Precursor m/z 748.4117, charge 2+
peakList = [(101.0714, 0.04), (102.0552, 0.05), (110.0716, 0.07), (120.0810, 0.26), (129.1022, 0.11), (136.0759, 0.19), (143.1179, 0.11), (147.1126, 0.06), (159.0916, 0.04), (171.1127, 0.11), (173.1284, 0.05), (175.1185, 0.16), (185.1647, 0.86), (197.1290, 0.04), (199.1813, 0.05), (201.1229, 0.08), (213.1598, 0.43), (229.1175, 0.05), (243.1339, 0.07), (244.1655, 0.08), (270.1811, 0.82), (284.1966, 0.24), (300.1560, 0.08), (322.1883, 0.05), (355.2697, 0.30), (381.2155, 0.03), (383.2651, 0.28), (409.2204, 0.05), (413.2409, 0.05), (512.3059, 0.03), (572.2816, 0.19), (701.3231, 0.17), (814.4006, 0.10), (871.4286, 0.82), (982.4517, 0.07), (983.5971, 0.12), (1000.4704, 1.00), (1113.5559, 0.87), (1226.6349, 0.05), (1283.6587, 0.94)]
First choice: VIGLIEGLEYSFR
Probability: 99%
Other candidates: none
PTMs: none; Monoisotopic mass: 1494.8082 Da; Cleavages seen: 11 of 12; Measured neutral mass: 1494.809 Da
Peak assignments:
ion	m/z
imm(E)	102.0552
imm(F)	120.0810
imm(Y)	136.0759
IG-CO internal	143.1179
IG internal	171.1127
y1	175.1185
a2	185.1647
b2	213.1598
IE internal	243.1339
b3	270.1811
IGL internal	284.1966
IEG internal	300.1560
y2	322.1883
a4	355.2697
b4	383.2651
y3	409.2204
GLIE internal	413.2409
y4	572.2816
y5	701.3231
y6	814.4006
y7	871.4286
y8-H2O	982.4517
y8	1000.4704
y9	1113.5559
y10	1226.6349
y11	1283.6587

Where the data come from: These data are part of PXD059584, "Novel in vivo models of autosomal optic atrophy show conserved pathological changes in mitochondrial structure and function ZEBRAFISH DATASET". Taxonomy: Danio rerio. Sample details: material: larval heads. The digest was prepared with trypsin. Acquired on Q Exactive. The software merged each recognised isotope cluster into one peak at charge 1.